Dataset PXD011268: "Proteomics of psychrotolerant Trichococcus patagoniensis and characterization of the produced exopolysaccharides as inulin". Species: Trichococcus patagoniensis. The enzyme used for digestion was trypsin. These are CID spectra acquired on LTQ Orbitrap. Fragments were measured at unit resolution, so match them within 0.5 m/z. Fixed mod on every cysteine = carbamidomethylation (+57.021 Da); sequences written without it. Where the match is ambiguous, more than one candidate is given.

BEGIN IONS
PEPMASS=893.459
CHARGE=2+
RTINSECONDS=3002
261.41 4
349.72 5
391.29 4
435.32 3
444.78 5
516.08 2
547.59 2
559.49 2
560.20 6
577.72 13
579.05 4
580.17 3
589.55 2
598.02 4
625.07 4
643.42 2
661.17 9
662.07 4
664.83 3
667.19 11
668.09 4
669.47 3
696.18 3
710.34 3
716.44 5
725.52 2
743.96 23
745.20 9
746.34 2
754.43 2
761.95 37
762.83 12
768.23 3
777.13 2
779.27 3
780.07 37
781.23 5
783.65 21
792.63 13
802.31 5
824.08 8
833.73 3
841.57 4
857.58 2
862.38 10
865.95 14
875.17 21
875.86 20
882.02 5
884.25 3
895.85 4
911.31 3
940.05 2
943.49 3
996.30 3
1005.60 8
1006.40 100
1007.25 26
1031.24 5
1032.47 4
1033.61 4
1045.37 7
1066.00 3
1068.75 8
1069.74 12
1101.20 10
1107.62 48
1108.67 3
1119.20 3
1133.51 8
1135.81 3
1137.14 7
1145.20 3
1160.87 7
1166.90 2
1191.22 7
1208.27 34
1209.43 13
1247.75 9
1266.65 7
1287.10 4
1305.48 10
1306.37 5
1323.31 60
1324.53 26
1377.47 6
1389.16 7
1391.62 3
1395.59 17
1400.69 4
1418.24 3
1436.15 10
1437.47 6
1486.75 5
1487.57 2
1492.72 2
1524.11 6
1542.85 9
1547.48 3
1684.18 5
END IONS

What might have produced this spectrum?
1. TTFIDTTPELFEFPK | very high

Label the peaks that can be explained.
y3 = 391.29, b5-H2O = 560.20, b6-H2O = 661.17, b6-H2O 13C = 662.07, y5 = 667.19, y5 13C = 668.09, y6 or b7 = 780.07, y13^2 = 792.63, y8 = 1006.40, y8 13C = 1007.25, y9 = 1107.62, y9 13C = 1108.67, y10 = 1208.27, y10 13C = 1209.43, b11 = 1266.65, y11-H2O = 1305.48, y11-H2O 13C = 1306.37, y11 = 1323.31, b12-H2O = 1377.47, b12 = 1395.59, b13 = 1542.85

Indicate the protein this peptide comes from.
Pyruvate carboxylase (C8U37_10548, A0A2T5IMW3), residues 443 to 457.

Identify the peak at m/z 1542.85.
m/z 1542.85 = b13; the first 13 residues (TTFIDTTPELFEF), charge 1+.

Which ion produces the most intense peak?
The peak at m/z 1006.40 is the ion y8, which here means the last 8 residues (PELFEFPK), charge 1+.

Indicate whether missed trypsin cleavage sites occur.
No site was missed.